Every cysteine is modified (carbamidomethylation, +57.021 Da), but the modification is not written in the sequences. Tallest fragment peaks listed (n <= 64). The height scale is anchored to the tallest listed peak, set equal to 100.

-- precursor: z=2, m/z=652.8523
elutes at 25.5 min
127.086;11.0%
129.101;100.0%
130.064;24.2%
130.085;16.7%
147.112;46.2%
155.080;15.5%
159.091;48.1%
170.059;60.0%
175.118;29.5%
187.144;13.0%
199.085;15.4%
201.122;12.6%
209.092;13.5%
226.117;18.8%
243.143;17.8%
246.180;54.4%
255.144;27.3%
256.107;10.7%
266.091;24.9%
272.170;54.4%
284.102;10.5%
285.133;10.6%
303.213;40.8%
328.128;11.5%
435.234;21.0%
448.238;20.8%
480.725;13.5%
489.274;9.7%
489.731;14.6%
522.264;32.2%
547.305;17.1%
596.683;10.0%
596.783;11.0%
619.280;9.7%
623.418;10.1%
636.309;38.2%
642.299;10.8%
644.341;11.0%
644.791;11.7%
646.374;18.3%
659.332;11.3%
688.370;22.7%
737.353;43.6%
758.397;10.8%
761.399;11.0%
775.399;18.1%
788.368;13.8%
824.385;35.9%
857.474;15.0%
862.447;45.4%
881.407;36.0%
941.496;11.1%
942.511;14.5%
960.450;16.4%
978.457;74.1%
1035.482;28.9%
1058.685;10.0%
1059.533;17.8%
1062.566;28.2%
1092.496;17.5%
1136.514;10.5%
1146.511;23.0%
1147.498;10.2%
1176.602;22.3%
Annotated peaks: y1 147.112; y2 246.180; y4 448.238; y5 547.305; y6 646.374; y7 761.399; y8 862.447; y10 1062.566; y11 1176.602; b2 243.143; b6 659.332; b7 758.397; b8 857.474; b10 1059.533; y1-H2O 129.101; y1-NH3 130.085; b2-NH3 226.117; precursor-NH3++ 644.341
Ranking:
#1 KNTVTDVVSDVK [99%]
Elemental formula: C55H97N15O21 | Backbone bonds with an ion: 9 of 11 | Species: Flavobacterium johnsoniae | Neutral mass: 1303.690 Da

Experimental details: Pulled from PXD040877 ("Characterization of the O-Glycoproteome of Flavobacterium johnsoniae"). Sample: Flavobacterium johnsoniae UW101. Conditions of this sample: strain: UW101; material: soluble fraction; extract: SDS-PAGE gel bands, trypsin digest. Enzymatic digestion was performed using trypsin. The mass spectrometer used for acquisition was Orbitrap Fusion Lumos.